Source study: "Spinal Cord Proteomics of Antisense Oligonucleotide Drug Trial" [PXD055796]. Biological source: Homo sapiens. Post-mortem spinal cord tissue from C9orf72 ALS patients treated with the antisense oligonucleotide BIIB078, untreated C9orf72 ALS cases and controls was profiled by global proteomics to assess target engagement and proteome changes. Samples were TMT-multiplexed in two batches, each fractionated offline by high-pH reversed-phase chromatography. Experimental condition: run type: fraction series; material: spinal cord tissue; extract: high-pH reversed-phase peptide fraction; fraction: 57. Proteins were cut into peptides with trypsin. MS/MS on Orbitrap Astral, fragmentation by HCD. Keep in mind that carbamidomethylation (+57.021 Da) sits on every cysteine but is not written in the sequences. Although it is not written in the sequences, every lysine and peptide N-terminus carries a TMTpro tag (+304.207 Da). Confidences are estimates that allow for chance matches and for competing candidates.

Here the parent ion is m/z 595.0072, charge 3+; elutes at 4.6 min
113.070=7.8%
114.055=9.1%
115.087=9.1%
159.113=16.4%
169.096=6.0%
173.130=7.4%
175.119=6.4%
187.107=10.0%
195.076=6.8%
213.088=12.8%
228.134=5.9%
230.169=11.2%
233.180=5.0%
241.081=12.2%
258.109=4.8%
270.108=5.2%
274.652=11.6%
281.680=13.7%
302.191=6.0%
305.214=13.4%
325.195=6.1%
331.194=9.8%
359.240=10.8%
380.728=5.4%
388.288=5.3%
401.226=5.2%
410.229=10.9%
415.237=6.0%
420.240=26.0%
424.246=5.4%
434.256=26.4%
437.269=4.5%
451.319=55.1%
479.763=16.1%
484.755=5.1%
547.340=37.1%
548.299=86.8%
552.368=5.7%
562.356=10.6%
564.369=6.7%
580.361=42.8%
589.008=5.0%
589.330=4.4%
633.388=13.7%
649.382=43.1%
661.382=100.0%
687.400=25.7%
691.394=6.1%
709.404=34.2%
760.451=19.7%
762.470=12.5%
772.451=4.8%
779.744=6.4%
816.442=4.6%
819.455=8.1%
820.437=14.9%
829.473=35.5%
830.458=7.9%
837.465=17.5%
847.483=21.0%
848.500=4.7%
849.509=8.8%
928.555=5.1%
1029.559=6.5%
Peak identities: 451.319 -> y1 +K, 580.361 -> y2 +E, 709.404 -> y3 +E, 837.465 -> y4 +Q, 420.240 -> b1 +D, 548.299 -> b2 +Q, 661.382 -> b3 +I, 760.451 -> b4 +V, 847.483 -> b5 +S, 562.356 -> y2-H2O, 281.680 -> y2-H2O^2+, 691.394 -> y3-H2O, 819.455 -> y4-H2O, 820.437 -> y4-NH3, 410.229 -> y4-H2O^2+, 829.473 -> b5-H2O, 830.458 -> b5-NH3, 633.388 -> a3, 589.008 -> prec-H2O^3+, 589.330 -> prec-NH3^3+, 159.113 -> int. VS-CO, 169.096 -> int. VS-H2O, 187.107 -> int. VS, 228.134 -> int. VQ, 258.109 -> int. QE, 305.214 -> tag ion
Sequences that fit:
1. DQIVSVQEEK (confidence 99%)
PTMs: only the fixed ones; Calculated monoisotopic mass: 1782.0020 Da; Mass error: -1.3 ppm; Bond coverage: 9 of 9; From protein: Shootin-1 (SHTN1, A0MZ66); Location: 149-158; Species: Homo sapiens; Stretches of unproven order: none